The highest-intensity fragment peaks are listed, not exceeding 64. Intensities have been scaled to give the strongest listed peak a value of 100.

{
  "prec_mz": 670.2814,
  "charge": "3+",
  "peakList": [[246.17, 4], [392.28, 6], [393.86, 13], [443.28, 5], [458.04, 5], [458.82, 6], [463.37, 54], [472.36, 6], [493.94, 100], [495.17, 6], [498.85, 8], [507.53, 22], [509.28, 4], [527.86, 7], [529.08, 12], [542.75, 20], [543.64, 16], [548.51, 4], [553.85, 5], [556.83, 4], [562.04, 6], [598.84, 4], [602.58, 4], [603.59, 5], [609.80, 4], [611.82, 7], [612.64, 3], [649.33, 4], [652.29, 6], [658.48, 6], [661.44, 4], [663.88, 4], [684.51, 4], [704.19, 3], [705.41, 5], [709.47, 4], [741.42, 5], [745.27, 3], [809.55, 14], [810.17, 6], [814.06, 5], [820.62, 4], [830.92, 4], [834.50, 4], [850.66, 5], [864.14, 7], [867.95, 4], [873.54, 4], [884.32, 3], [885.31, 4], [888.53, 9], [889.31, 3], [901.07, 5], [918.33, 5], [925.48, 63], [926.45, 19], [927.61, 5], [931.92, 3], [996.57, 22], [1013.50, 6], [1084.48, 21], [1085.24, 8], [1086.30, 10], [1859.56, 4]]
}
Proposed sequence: S(+79.97)RDEVM(+15.99)AQAPSDAYSASK
How sure: 90%
Modifications: phosphorylation on S1 and oxidation on M6 | Formula: C78H126N23O35PS | Mass error: -1.1 ppm | Backbone bonds with an ion: 7 of 17 | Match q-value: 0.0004 | Precursor neutral mass: 2007.822 Da | Order taken from the database: S1-A7, P10-S11, D12-Y14, S15-A16
Interpreted peaks: [(493.94, "b9-H3PO4++"), (925.48, "y9"), (463.37, "y9++"), (996.57, "y10"), (507.53, "b8++"), (1084.48, "b9"), (926.45, "y9 iso1"), (809.55, "b14++"), (888.53, "b16++"), (498.85, "y10++"), (392.28, "y4"), (1013.50, "b8"), (741.42, "y7"), (553.85, "y11-H2O++"), (443.28, "b7++"), (885.31, "b7"), (834.50, "y16-H2O++"), (649.33, "b5-H2O"), (931.92, "b17++")]

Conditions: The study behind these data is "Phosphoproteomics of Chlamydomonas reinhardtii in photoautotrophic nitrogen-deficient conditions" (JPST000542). Conditions of this sample: organism: Chlamydomonas reinhardtii; material: cells; genotype: wild type; medium: photoautotrophic, nitrogen-deficient, air with 5% CO2. The digestion used trypsin. Acquisition instrument: LTQ Orbitrap. MS2 resolution: low (0.5 m/z tolerance).